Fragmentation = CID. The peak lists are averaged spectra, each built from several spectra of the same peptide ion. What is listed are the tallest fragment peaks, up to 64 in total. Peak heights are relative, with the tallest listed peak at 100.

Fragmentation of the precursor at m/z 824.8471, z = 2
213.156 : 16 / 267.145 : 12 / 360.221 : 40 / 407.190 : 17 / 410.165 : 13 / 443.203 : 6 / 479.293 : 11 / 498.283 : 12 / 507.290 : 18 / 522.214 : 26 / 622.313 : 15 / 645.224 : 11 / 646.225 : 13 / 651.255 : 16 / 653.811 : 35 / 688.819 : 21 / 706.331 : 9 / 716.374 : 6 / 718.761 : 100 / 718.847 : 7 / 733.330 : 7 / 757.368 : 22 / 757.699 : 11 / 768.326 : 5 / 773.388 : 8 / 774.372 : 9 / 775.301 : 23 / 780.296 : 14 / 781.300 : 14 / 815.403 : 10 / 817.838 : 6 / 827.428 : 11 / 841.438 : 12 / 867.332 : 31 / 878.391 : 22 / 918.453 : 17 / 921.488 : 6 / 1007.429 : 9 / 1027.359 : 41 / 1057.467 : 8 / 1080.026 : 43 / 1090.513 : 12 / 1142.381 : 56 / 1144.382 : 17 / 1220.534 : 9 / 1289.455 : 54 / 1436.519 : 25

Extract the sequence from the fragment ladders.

Precursor: m/z 824.8471; charge: 2+; neutral mass: 1647.680 Da.

y series from the C-terminal end, starting value H2O + H+ (19.018):
y? 407.190: +388.172 = a gap (residues unknown)
y? 522.214: +115.024 = D
y? 651.255: +129.041 = E
y? 780.296: +129.041 = E
y? 867.332: +87.036 = S
y? 1027.359: +160.027 = a gap that fits C + G (order open)
y? 1142.381: +115.022 = D
y? 1289.455: +147.074 = F
y? 1436.519: +147.064 = F
Spacing between the final y ion and MH+: 212.17 = a gap that fits L/I + V (order open)

We read the b series from the N-terminus, starting from a proton (1.007):
b2 213.156: +212.149 = a gap that fits L/I + V (order open)
b3 360.221: +147.065 = F
b4 507.290: +147.069 = F
b5 622.313: +115.023 = D

The steps fix (212.149 Da)FFD(160.027 Da)SEED(388.172 Da), where a mass stands for residues that they leave open.

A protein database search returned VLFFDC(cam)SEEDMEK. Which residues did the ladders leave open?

212.149 = VL (calculated 212.152)
160.027 = C(cam) (calculated 160.031)
388.172 = MEK (calculated 388.178)
Its calculated mass is 1647.680 Da, and the precursor gives 1647.680.

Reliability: 99%
Matched peaks:
718.761: y11++
1142.381: y9+
1289.455: y10+
1027.359: y8+
360.221: b3+
867.332: y7+
522.214: y4+
1436.519: y11+
775.301: y12++
507.290: b4+
407.190: y3+
651.255: y5+
213.156: b2+
622.313: b5+
781.300: y6+ iso1
780.296: y6+
410.165: int. FFD
645.224: y10++
479.293: a4+